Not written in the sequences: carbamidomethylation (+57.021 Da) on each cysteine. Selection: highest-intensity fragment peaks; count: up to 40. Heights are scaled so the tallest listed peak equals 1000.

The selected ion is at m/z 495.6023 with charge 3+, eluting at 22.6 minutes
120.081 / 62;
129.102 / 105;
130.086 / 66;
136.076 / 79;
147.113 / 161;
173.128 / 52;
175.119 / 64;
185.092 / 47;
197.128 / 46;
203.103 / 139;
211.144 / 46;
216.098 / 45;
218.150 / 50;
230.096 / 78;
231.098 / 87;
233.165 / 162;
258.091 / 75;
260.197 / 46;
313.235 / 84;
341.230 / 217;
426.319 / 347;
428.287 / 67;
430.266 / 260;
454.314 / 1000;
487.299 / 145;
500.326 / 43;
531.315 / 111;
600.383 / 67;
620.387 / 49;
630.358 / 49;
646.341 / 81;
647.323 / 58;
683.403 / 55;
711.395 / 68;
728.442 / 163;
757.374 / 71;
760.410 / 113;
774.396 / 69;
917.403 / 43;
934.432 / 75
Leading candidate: RAILPCQDTPSVK
Confidence: high, 99%
Close rivals: none
Formula: C63H109N19O20S | Calculated monoisotopic mass: 1483.7817 Da | Matched intensity: 66% | Cleavages seen: 8 of 12 | From protein: Leukotriene A-4 hydrolase (LTA4H, P09960)
Assigned peaks:
y1-H2O 129.102
y1-NH3 130.086
y1 147.113
internal PS 185.092
internal LP 211.144
internal PC-CO 230.096
internal PC 258.091
a3 313.235
b3 341.230
a4 426.319
y4 430.266
b4 454.314
y5 531.315
y6 646.341
a6 683.403
b6 711.395
y7-NH3 757.374
y7 774.396
y8-NH3 917.403
y8 934.432

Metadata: Biological source: Homo sapiens. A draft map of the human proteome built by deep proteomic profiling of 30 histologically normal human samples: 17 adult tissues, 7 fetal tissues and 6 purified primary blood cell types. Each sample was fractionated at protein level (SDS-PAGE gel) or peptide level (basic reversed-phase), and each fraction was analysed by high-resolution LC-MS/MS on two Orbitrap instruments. Sample conditions: clinical group: histologically normal; time: adult; material: monocytes; extract: basic reversed-phase peptide fractionation; method: basic reversed-phase fractionation, LTQ Orbitrap Elite; fraction: 05. Fragmented using HCD.